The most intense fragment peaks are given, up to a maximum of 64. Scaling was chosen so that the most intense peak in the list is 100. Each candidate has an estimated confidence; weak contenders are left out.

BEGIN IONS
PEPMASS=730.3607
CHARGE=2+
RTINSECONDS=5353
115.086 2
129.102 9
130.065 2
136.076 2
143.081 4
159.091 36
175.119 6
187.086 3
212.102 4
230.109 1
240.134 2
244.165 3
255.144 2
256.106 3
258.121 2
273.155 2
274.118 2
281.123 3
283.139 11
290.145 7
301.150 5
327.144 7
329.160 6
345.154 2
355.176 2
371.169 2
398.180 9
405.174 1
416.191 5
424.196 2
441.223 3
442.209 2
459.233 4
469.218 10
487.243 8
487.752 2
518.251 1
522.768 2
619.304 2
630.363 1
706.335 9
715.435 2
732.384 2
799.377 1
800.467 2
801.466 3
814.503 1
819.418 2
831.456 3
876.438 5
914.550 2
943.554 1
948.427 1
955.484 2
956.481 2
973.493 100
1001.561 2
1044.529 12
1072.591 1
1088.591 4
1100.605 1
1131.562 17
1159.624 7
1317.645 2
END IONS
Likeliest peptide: AAWSAPGISTLDDR (very strong)
Molecular formula: C63H98N18O22
Theoretical neutral mass: 1458.7103 Da
Precursor error: -2.4 ppm
Cleavages seen: 12 of 13
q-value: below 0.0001
Ion assignments: y1+ 175.12; y2+ 290.15; y3+ 405.17; y4+ 518.25; y5+ 619.30; y6+ 706.34; y7+ 819.42; y8+ 876.44; y9+ 973.49; y10+ 1044.53; y10++ 522.77; y11+ 1131.56; y12+ 1317.65; b2+ 143.08; b3+ 329.16; b4+ 416.19; y9-H2O+ 955.48; b4-H2O+ 398.18; b5-H2O+ 469.22; a2+ 115.09; int(WS-H2O) 256.11; int(AW) 258.12; int(WS) 274.12; int(AWS-H2O) 327.14; int(AWS) 345.15; int(WSAP) 442.21; immonium W 159.09
Probable second peptide in the scan: STLSEEVATISVPK (2+, m/z 730.90): y2+ 244.17; y7+ 715.44; y8+ 814.50; y10+ 1072.59; y11+ 1159.62

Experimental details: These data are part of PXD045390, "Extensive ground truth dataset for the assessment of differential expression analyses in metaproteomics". Digestion protease: trypsin. Note that the data were acquired on Orbitrap Exploris 480 with HCD fragmentation.